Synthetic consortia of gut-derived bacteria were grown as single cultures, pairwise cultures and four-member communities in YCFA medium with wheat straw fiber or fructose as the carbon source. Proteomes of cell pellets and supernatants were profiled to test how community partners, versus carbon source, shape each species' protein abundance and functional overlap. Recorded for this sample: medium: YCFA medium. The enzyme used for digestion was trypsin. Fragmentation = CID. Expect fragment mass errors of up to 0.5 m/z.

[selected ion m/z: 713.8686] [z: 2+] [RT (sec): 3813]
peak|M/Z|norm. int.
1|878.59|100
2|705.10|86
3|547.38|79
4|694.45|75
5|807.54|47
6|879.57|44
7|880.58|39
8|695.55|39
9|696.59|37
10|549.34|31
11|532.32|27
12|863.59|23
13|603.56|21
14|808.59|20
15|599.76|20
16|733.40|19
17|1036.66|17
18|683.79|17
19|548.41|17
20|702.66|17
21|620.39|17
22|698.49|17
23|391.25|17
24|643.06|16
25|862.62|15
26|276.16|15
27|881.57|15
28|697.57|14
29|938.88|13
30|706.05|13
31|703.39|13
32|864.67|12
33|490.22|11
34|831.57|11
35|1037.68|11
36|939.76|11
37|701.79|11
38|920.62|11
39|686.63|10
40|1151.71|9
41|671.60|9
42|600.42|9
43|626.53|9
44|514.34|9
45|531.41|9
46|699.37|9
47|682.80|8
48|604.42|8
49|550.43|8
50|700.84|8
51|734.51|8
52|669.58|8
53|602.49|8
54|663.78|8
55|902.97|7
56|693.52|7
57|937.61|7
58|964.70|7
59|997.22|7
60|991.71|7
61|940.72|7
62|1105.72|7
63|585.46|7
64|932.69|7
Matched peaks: 276.16 y2, 391.25 y3, 490.22 y4, 531.41 b5-H2O, 532.32 b5-NH3, 547.38 y5, 548.41 y5 isotope, 549.34 b5, 550.43 b5 isotope, 602.49 b6-H2O, 620.39 b6, 694.45 y6, 695.55 y6 isotope, 705.10 parent-H2O^2+, 733.40 b7, 734.51 b7 isotope, 807.54 y7, 808.59 y7 isotope, 862.62 b8-H2O, 863.59 b8-NH3, 864.67 b8-NH3 isotope, 878.59 y8, 879.57 y8 isotope, 920.62 b9-NH3, 937.61 b9, 991.71 y9, 1036.66 b10, 1037.68 b10 isotope, 1105.72 y10, 1151.71 b11
Possible peptides:
#1 GYTNIALFGVDTR - 0.99
Modified residues: none
Mass error: -1.8 ppm
Intensity explained: 65%
Bond coverage: 9 of 12
Protein: Transcriptional attenuator, LytR family (SAMN02745229_02852, A0A1M6A095)
Residues: 87-99
Observed mass: 1425.723 Da
Stretches of unproven order: G1-T3, T12-R13